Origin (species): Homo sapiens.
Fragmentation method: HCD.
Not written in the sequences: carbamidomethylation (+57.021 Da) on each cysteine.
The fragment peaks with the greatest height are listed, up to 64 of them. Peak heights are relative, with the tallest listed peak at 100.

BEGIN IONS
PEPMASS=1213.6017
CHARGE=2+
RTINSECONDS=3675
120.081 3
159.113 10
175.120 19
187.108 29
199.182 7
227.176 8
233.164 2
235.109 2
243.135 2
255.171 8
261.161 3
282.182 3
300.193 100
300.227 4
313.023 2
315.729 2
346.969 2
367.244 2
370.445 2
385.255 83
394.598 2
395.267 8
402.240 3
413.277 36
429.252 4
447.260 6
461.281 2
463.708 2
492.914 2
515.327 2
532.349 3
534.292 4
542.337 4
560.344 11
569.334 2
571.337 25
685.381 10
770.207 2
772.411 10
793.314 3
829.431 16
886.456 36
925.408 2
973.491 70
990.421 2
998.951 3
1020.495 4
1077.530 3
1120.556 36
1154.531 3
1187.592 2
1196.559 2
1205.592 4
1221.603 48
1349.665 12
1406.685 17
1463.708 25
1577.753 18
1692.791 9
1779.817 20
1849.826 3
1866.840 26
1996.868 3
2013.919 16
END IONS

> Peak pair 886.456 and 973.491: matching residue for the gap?
The gap equals 87.035 and corresponds to serine (S), which has a residue mass of 87.032.

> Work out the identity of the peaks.
175.120 y1, 385.255 y3, 571.337 y4, 685.381 y5, 772.411 y6, 829.431 y7, 886.456 y8, 973.491 y9, 1120.556 y10, 1221.603 y11, 1349.665 y12, 1406.685 y13, 1463.708 y14, 1577.753 y15, 1692.791 y16, 1779.817 y17, 1866.840 y18, 2013.919 y19, 187.108 b2, 300.193 b3, 413.277 b4, 560.344 b5, 1020.495 b10, 1077.530 b11, 1205.592 b12, 367.244 y3-H2O, 1849.826 y18-NH3, 925.408 y18-NH3(2+), 1996.868 y19-NH3, 998.951 y19-NH3(2+), 282.182 b3-H2O, 395.267 b4-H2O, 542.337 b5-H2O, 159.113 a2, 532.349 a5, 199.182 internal II-CO, 227.176 internal II, 233.164 internal IF-CO, 235.109 internal FS, 261.161 internal IF, 461.281 internal IIFS, 120.081 imm F

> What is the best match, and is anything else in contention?
SVIIFSSDNGGQTFSGGSNWPLR
Confidence: 0.99

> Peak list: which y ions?
y1, y3, y4, y5, y6, y7, y8, y9, y10, y11, y12, y13, y14, y15, y16, y17, y18 and y19.

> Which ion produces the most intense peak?
The ion b3 accounts for m/z 300.193: the first 3 residues (SVI), charge 1+.